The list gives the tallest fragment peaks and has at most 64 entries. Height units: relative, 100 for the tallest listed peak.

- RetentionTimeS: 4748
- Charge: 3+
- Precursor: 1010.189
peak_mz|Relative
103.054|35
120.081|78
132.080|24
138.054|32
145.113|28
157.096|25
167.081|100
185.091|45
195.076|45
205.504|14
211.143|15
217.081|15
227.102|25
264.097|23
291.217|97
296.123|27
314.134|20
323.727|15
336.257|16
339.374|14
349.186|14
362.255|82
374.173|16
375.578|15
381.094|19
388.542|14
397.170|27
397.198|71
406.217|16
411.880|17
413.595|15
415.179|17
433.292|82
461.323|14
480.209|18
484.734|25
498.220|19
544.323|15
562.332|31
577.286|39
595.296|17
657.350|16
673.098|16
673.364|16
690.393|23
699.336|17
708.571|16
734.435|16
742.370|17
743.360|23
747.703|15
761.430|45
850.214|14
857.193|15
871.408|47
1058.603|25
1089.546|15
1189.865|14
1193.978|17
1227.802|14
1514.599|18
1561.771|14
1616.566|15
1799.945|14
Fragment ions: y1 +K[iTRAQ4plex] at 291.217; y2 +A at 362.255; y3 +A at 433.292; y4 +E at 562.332; y5 +Q at 690.393; y6 +A at 761.430; y9 +PSL at 1058.603; b2 +[iTRAQ4plex]-HD at 397.198; b4 +PT at 595.296; b5 +F at 742.370; b6 +E at 871.408; b7 2+ +P at 484.734; y4-H2O at 544.323; y5-NH3 at 673.364; b4-H2O at 577.286; int. PS-CO at 157.096; int. PS-H2O at 167.081; int. PS at 185.091; int. SE at 217.081; int. EP at 227.102; int. DPT at 314.134; int. FEP at 374.173; immonium F at 120.081
Hits:
1. [iTRAQ4plex]-HDPTFEPLFPSETTLNPSLAQEAAK[iTRAQ4plex] | 99%
Mods: an iTRAQ 4-plex tag on the N-terminus and an iTRAQ 4-plex tag on K25
Molecular formula: C131[13C]6H210N32[15N]2O43
Cleavages seen: 12 of 24
Source protein: Sushi domain-containing protein 2 (SUSD2, Q9UGT4)
Location: 657-681
Observed mass: 3027.545 Da

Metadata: Sample species: Homo sapiens. The sample: material: brain vessel tissue; groups in itraq mix: control and three intracranial aneurysm subgroups (pooled). Digestion protease: trypsin. Instrument = LTQ Orbitrap; fragmentation = HCD.